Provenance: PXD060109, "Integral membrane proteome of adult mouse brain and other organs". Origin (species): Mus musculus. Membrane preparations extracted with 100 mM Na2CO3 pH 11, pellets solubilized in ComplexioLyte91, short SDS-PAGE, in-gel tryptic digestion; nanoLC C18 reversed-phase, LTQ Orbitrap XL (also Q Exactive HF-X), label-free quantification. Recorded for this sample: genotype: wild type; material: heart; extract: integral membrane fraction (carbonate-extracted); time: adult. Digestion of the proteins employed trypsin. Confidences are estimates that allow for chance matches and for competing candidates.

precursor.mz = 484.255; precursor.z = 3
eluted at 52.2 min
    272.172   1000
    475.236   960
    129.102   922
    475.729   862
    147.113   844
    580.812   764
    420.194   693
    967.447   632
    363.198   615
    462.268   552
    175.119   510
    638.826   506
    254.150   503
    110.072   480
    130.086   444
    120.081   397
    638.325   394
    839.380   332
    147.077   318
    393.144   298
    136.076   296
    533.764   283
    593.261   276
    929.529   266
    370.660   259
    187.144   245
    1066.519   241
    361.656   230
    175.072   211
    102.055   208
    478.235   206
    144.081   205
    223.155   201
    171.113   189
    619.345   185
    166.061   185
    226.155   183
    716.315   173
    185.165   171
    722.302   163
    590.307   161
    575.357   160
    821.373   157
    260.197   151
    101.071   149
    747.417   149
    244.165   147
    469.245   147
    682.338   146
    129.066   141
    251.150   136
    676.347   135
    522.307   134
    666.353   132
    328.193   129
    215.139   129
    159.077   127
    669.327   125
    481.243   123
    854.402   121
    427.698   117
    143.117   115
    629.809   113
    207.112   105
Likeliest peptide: IGTLVGEDK[+57.0215]YGNK
Reliability: fairly confident, 85%
Mods: carbamidomethylation on K9
Formula: C63H103N17O22
Calculated monoisotopic mass: 1449.7464 Da
Matched intensity: 29%
Taxon: Mus musculus
Order not shown by the fragments: G6-D8, Y10-N12
Peak identities: 102.06 imm(E); 129.10 y1-H2O; 130.09 y1-NH3; 136.08 imm(Y); 143.12 a2; 147.11 y1; 171.11 b2; 244.17 a3; 254.15 b3-H2O; 481.24 y4; 533.76 y9++; 590.31 y10++; 593.26 int EDK[+57.0215]Y; 666.35 y5; 669.33 y12++; 967.45 y8; 1066.52 y9